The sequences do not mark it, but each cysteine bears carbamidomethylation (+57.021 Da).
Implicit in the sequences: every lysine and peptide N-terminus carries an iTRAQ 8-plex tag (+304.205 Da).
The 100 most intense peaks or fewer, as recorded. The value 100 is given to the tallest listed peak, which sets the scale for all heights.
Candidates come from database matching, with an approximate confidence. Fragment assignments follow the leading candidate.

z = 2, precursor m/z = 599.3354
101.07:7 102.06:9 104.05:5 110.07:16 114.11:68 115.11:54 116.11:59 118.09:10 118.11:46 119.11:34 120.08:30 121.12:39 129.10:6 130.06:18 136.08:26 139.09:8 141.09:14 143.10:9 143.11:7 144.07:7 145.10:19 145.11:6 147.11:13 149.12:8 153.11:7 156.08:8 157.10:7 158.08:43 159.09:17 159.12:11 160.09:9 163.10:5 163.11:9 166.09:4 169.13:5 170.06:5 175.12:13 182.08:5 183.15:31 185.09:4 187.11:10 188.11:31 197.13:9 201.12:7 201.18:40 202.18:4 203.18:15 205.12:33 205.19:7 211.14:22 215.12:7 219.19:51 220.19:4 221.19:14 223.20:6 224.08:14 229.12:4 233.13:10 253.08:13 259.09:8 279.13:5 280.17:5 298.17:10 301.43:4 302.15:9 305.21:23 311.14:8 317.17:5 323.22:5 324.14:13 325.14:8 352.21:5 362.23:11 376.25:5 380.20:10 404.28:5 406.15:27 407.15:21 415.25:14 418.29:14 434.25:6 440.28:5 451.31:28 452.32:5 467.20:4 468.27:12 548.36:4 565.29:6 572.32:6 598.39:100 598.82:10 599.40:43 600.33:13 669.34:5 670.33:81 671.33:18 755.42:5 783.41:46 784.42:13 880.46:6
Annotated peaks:
205.12	y2 +SV
415.25	y4 +PI
468.27	b1 +Y
670.33	b3 +SD
783.41	b4 +I
880.46	b5 +P
187.11	y2-H2O
440.28	a1
755.42	a4
280.17	PIS-H2O internal
298.17	PIS internal
136.08	imm. Y
305.21	whole tag
114.11	reporter ion
115.11	reporter ion
116.11	reporter ion
118.11	reporter ion
119.11	reporter ion
121.12	reporter ion
671.33	b3+i
784.42	b4+i
Proposed sequence: YSDIPISV
Probability correct: 95%
Mods: only the fixed ones
Chemical formula: C48[13C]7H88N11[15N]O17
Bonds covered: 5 of 7
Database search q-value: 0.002
Species: Penaeus vannamei
Measured neutral mass: 1196.656 Da
Residues the ladder does not order: S2-D3, S7-V8

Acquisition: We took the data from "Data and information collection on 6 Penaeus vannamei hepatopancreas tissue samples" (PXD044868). This one is from Penaeus vannamei. Conditions of this sample: material: hepatopancreas; treatment: white spot syndrome virus infection; time: 12 h post infection. Digestion protease: trypsin. MS instrument: Q Exactive HF.